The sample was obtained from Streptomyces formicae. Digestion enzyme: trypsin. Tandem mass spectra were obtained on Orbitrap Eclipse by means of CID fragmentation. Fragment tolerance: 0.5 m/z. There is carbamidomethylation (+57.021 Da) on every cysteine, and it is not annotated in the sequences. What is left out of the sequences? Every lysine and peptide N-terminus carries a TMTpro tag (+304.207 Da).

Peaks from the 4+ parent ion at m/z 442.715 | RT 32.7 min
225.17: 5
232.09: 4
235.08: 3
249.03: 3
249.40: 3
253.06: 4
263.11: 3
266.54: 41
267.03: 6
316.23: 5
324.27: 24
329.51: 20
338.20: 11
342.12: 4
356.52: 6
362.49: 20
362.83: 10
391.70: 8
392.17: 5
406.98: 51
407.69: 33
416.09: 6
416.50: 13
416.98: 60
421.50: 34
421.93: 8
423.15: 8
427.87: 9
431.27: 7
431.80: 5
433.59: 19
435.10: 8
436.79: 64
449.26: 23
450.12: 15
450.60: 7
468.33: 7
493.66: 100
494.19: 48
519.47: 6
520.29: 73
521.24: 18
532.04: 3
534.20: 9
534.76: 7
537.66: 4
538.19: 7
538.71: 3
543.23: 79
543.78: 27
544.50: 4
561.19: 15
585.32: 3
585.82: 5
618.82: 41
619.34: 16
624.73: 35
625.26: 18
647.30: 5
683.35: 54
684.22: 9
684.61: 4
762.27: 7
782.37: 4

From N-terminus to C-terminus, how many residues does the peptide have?
A total of 13 residues.

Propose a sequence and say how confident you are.
SGAYVSHDDGHYR
Estimated confidence: 99%
Could also be: n/a

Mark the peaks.
y2 (338.20); y5 2+ (324.27); y6 (762.27); y8 2+ (493.66); y8 3+ (329.51); y9 2+ (543.23); y9 3+ (362.83); y10 2+ (624.73); y10 3+ (416.98); b1 (392.17); b2 (449.26); b3 (520.29); b4 (683.35); b5 (782.37); b8 2+ (561.19); b9 2+ (618.82); y9-H2O 2+ (534.20); b2-H2O (431.27); b3 M+1 (521.24); b4 M+1 (684.22)

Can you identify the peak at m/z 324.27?
At m/z 324.27 the ion is y5 2+, which denotes the last 5 residues (DGHYR), charge 2+.